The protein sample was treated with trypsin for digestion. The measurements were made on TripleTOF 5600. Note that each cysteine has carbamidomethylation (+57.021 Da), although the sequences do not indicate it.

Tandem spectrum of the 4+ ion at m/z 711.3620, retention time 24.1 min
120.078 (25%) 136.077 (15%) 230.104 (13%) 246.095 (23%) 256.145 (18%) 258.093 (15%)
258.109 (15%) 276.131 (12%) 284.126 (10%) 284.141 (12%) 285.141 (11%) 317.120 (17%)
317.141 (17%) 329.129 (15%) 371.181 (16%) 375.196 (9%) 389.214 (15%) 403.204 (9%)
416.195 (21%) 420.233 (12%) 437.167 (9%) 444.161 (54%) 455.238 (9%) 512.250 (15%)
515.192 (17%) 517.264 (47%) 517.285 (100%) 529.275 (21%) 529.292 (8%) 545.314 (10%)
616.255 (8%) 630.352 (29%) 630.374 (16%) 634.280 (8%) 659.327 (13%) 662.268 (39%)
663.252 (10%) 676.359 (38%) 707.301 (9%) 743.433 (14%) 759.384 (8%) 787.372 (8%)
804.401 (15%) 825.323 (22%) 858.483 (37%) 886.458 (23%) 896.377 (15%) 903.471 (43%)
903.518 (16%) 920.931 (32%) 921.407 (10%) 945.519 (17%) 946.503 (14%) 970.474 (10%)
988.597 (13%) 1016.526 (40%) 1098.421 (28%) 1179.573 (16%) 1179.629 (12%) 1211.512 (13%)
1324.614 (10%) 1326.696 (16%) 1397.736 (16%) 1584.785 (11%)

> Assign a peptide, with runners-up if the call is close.
MNAVIFQVVPCADAFYASDLLPWSK
Chance of being right: 99%

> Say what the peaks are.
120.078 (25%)[imm. F] 136.077 (15%)[imm. Y] 230.104 (13%)[unknown] 246.095 (23%)[b2] 256.145 (18%)[int(PW-CO)] 258.093 (15%)[int(PC)]
258.109 (15%)[int(ADA)] 276.131 (12%)[unknown] 284.126 (10%)[unknown] 284.141 (12%)[int(PW)] 285.141 (11%)[unknown] 317.120 (17%)[unknown]
317.141 (17%)[unknown] 329.129 (15%)[int(PCA)] 371.181 (16%)[unknown] 375.196 (9%)[unknown] 389.214 (15%)[unknown] 403.204 (9%)[y3-NH3]
416.195 (21%)[b4] 420.233 (12%)[unknown] 437.167 (9%)[int(YASD)] 444.161 (54%)[unknown] 455.238 (9%)[unknown] 512.250 (15%)[b5-NH3]
515.192 (17%)[int(PCADA)] 517.264 (47%)[unknown] 517.285 (100%)[y4] 529.275 (21%)[b5] 529.292 (8%)[unknown] 545.314 (10%)[unknown]
616.255 (8%)[unknown] 630.352 (29%)[y5] 630.374 (16%)[unknown] 634.280 (8%)[unknown] 659.327 (13%)[b6-NH3] 662.268 (39%)[unknown]
663.252 (10%)[unknown] 676.359 (38%)[b6] 707.301 (9%)[unknown] 743.433 (14%)[y6] 759.384 (8%)[unknown] 787.372 (8%)[b7-NH3]
804.401 (15%)[b7] 825.323 (22%)[unknown] 858.483 (37%)[y7] 886.458 (23%)[b8-NH3] 896.377 (15%)[unknown] 903.471 (43%)[b8]
903.518 (16%)[unknown] 920.931 (32%)[y16²⁺] 921.407 (10%)[unknown] 945.519 (17%)[y8] 946.503 (14%)[unknown] 970.474 (10%)[y17²⁺]
988.597 (13%)[unknown] 1016.526 (40%)[y9] 1098.421 (28%)[unknown] 1179.573 (16%)[unknown] 1179.629 (12%)[unknown] 1211.512 (13%)[unknown]
1324.614 (10%)[unknown] 1326.696 (16%)[y11] 1397.736 (16%)[y12] 1584.785 (11%)[unknown]

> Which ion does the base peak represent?
m/z 517.285, ion y4, the last 4 residues (PWSK), charge 1+.